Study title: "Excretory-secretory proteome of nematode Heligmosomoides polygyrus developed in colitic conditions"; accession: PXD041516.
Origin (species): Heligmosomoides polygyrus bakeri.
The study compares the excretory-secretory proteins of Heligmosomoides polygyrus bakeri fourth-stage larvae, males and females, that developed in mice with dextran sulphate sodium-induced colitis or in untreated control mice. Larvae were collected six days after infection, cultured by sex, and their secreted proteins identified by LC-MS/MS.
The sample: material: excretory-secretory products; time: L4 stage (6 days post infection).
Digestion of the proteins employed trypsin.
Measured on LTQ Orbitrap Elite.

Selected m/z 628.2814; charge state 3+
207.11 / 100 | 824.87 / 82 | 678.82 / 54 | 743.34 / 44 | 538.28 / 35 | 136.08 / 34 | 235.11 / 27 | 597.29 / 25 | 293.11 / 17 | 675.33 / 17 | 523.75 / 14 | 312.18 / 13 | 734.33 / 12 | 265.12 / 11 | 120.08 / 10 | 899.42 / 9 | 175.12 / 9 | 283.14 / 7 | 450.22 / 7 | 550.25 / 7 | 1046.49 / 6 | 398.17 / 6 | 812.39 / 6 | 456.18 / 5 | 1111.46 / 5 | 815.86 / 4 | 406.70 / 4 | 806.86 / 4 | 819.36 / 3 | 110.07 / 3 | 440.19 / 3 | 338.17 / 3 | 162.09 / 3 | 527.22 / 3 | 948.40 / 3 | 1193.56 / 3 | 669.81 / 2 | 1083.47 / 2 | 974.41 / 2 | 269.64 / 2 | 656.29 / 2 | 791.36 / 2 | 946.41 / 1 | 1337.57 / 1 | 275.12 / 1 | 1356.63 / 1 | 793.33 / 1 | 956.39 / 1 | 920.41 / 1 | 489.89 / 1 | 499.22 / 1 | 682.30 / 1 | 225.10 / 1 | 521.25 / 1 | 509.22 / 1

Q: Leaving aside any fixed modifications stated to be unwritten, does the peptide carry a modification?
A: The answer is no.

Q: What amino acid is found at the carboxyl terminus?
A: R = arginine.

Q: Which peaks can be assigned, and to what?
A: 175.12 [y1], 312.18 [y2], 538.28 [y4], 269.64 [y4++], 675.33 [y5], 338.17 [y5++], 812.39 [y6], 406.70 [y6++], 899.42 [y7], 450.22 [y7++], 1046.49 [y8], 523.75 [y8++], 1193.56 [y9], 597.29 [y9++], 1356.63 [y10], 678.82 [y10++], 743.34 [y11++], 824.87 [y12++], 550.25 [y12+++], 235.11 [b2], 398.17 [b3], 527.22 [b4], 521.25 [y4-NH3], 669.81 [y10-H2O++], 734.33 [y11-H2O++], 815.86 [y12-H2O++], 207.11 [a2], 499.22 [a4], 225.10 [int. SH], 265.12 [int. YE-CO], 293.11 [int. YE], 456.18 [int. YEY], 110.07 [Imm-H], 120.08 [Imm-F], 136.08 [Imm-Y]

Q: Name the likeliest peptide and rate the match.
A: SFYEYFFSHHPEHR [firm, 99%]